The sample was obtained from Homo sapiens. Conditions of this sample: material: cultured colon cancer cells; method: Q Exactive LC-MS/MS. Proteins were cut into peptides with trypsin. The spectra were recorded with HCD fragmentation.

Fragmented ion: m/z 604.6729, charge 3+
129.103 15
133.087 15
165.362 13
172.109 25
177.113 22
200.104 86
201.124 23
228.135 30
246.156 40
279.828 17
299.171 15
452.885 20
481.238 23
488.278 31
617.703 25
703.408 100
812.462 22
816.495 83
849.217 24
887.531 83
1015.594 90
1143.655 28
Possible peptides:
  [Carbamyl]-GVVQELQQAISKLEAR, 0.99
PTMs: carbamylation on the N-terminus
Monoisotopic mass: 1810.9901 Da
Explained intensity: 76%
Backbone bonds with an ion: 9 of 15
Observed mass: 1810.997 Da
Residues whose order the peaks leave open: G1-V2, Q4-L6, S11-K12, L13-E14, A15-R16
Matched peaks:
mz,ion
246.156,y2
488.278,y4
703.408,y6
816.495,y7
887.531,y8
1015.594,y9
1143.655,y10
200.104,b2
299.171,b3
172.109,a2
201.124,int. IS
228.135,int. VQ